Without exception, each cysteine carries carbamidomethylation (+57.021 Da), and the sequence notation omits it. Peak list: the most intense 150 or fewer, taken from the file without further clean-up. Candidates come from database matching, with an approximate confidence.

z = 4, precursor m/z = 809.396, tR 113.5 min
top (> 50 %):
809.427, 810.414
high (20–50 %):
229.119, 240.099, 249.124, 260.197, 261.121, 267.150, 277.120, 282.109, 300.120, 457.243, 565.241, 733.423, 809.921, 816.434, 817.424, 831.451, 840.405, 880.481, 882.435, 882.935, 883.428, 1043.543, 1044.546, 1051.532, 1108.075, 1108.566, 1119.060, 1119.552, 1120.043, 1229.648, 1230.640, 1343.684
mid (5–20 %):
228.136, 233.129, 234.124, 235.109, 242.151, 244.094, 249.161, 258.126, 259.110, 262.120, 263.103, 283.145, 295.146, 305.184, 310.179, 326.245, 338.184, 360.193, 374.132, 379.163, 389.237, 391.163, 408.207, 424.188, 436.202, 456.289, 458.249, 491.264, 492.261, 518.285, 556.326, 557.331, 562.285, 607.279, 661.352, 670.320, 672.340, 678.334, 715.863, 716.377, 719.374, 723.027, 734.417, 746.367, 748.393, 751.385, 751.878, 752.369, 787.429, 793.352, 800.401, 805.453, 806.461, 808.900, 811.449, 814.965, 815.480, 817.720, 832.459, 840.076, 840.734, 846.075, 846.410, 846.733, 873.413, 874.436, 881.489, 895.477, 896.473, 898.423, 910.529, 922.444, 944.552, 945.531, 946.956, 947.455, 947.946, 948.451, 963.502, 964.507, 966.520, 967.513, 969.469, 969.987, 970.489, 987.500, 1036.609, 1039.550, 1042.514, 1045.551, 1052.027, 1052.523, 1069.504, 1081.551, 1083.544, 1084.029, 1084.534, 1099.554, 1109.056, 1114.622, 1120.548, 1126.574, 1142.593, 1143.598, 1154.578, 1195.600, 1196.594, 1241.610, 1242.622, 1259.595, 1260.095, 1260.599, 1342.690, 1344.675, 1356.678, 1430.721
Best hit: VDKLTTFFENFEFDASNSVYFSKEEIK
Estimated probability: 0.99
Modified residues: none
Elemental formula: C150H216N32O48
Residues whose order the peaks leave open: V1-L4, T5-F7, F8-E9, F13-D14, S22-K23, I26-K27
Peak labels:
y(2): 260.197
y(3): 389.237
int FEN: 391.163
int FFE: 424.188
b(4): 456.289
y(4): 518.285
y(11)++: 672.340
y(12)++: 715.863
y(6)-NH3: 716.377
y(6): 733.423
y(13)++: 751.385
b(7)-H2O: 787.429
b(7): 805.453
b(7) isotope: 806.461
y(15)-H2O++: 873.413
y(7): 880.481
y(7) isotope: 881.489
y(15)++: 882.435
y(15)++ isotope: 882.935
y(16)++: 946.956
y(16)++ isotope: 947.455
y(8): 1043.543
y(8) isotope: 1044.546
y(8) 2nd isotope: 1045.551
b(9): 1081.551
y(9): 1142.593
y(9) isotope: 1143.598
b(10): 1195.600
b(10) isotope: 1196.594
y(10): 1229.648
b(11): 1342.690
y(11): 1343.684
y(11) isotope: 1344.675
y(12): 1430.721

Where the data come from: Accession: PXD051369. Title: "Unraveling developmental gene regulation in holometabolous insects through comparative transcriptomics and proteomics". The material is from Bombyx mori. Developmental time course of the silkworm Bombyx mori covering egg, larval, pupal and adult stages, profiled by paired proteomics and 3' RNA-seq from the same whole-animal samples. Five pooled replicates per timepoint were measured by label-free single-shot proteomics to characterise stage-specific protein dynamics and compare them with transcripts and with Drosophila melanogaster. Recorded for this sample: material: whole animal; time: pupa, day 3 post-pupation; stage: pupa. Digestion enzyme: trypsin. Spectra were recorded on Orbitrap Exploris 480 using HCD fragmentation.